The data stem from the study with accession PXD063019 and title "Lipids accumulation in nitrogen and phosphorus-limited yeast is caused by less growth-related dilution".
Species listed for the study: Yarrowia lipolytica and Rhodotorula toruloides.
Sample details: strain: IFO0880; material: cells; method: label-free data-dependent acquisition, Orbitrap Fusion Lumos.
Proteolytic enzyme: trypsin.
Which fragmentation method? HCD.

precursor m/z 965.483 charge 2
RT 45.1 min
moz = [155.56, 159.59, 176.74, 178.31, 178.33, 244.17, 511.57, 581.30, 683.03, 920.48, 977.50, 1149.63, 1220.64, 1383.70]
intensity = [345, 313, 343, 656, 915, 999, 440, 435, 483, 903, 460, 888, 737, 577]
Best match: TSATWYATKPTVYSEPK (0.90)
PTMs: none | Bond coverage: 5 of 16 | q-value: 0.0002 | Taxon: Rhodotorula toruloides | Precursor neutral mass: 1928.951 Da
Annotated peaks: 244.17 = y2, 920.48 = y8, 1149.63 = y10, 1220.64 = y11, 1383.70 = y12